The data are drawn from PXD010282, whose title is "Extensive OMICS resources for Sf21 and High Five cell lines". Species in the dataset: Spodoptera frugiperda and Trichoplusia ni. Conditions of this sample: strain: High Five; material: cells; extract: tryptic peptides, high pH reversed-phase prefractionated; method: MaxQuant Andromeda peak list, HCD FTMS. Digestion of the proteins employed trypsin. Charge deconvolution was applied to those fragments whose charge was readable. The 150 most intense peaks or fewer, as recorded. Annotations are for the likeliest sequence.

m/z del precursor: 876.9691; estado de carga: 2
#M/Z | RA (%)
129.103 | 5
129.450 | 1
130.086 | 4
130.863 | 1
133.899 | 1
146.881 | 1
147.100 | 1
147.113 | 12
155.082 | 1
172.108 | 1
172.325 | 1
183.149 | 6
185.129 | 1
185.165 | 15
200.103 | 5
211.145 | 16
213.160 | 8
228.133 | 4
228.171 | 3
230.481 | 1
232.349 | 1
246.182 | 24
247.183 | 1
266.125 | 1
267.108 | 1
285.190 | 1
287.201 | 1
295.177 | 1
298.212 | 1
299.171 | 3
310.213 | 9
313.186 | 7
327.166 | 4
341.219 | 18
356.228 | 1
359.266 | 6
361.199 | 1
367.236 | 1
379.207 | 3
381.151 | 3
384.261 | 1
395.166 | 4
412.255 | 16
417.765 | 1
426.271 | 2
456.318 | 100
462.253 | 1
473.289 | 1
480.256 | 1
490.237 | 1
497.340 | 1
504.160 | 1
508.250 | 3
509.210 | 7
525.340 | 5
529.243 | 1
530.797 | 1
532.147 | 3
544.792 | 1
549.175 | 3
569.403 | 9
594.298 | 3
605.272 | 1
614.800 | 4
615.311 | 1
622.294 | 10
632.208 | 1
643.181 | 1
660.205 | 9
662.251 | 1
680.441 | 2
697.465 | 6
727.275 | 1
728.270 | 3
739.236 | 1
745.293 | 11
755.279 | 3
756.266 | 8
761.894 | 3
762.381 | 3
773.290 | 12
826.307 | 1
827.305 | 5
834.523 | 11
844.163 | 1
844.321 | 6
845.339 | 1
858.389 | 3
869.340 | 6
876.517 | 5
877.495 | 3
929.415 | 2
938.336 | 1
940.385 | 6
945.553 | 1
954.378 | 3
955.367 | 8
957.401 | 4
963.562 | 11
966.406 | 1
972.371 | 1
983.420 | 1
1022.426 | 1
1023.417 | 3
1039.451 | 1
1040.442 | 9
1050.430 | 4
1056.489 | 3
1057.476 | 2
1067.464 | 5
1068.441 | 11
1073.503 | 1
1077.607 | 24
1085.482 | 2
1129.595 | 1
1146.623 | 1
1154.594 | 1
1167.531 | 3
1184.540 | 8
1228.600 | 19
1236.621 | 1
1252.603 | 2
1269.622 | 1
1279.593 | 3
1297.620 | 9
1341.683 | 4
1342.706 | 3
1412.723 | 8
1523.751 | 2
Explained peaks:
129.10,y1-H2O+
130.09,y1-NH3+
147.11,y1+
172.11,internal QA-CO
183.15,internal IP-CO
185.13,internal AL
185.17,a2+
200.10,internal QA
211.15,internal IP
213.16,b2+
228.13,internal VQ
228.17,y2-H2O+
246.18,y2+
247.18,y2+ M+1
266.13,internal HQ
267.11,internal EH
299.17,internal VQA
310.21,internal PLV
313.19,internal QAL
341.22,b3+
359.27,y3+
379.21,internal HQI
381.15,internal NEH
384.26,a4+
395.17,internal EHQ
412.26,b4+
417.77,y7++
456.32,y4+
508.25,internal EHQI
509.21,internal NEHQ
525.34,b5+
530.80,y9-NH3++
532.15,internal C[+47.9847]NEH
569.40,y5+
614.80,y10++
680.44,y6-NH3+
697.47,y6+
761.89,y13-H2O++
762.38,y13-NH3++
834.52,y7+
945.55,y8-H2O+
963.56,y8+
1039.45,b9-NH3+
1056.49,b9+
1077.61,y9+
1184.54,b10+
1228.60,y10+
1269.62,a11+
1297.62,b11+
1341.68,y11+
1412.72,y12+
1523.75,y13-NH3+
Candidates, best first:
1. LVQALC[+47.9847]NEHQIPLVK (confidence 90%)
PTMs: trioxidation on C6 | Chemical formula: C76H129N21O24S | Calculated monoisotopic mass: 1751.9240 Da | Bonds covered: 13 of 14 | Neutral mass: 1751.924 Da